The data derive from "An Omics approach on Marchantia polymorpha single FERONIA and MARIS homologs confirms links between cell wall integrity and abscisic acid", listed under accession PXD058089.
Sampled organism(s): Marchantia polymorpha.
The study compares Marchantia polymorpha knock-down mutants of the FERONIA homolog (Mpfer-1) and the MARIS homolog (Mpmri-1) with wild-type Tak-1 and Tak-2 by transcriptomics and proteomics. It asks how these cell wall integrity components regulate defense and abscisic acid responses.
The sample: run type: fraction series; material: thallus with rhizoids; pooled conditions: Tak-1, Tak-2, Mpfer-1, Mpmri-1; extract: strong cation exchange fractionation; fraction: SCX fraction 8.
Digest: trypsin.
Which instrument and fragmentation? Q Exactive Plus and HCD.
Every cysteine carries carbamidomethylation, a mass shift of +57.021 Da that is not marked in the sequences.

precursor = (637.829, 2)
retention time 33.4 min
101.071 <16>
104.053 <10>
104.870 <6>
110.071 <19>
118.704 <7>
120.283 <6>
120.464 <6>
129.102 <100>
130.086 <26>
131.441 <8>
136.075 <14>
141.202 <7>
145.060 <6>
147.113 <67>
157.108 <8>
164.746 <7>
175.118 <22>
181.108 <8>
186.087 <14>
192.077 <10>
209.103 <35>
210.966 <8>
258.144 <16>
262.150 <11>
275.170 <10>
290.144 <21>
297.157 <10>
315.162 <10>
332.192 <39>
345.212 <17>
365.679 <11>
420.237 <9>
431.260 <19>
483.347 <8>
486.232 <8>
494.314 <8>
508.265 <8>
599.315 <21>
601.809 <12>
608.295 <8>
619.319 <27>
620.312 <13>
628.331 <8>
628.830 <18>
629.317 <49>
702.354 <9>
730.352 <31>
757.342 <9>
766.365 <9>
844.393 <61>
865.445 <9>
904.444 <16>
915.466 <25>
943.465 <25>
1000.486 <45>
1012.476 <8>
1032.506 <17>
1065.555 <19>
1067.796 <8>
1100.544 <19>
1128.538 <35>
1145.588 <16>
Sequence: RAEELMNVGQK
Reliability: very strong, 99%
Modifications: none; Elemental formula: C52H91N17O18S; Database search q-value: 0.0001
Fragment assignments: 101.07 -> immonium Q, 104.05 -> immonium M, 129.10 -> y1-H2O, 130.09 -> y1-NH3, 147.11 -> y1, 186.09 -> GQ internal, 258.14 -> y2-NH3, 275.17 -> y2, 315.16 -> y3-NH3, 332.19 -> y3, 365.68 -> b6^2+, 431.26 -> y4, 486.23 -> b4, 599.32 -> b5, 628.83 -> precursor-H2O^2+, 629.32 -> precursor-NH3^2+, 702.35 -> a6, 730.35 -> b6, 844.39 -> b7, 915.47 -> a8, 943.47 -> b8, 1000.49 -> b9, 1100.54 -> y10-H2O, 1128.54 -> b10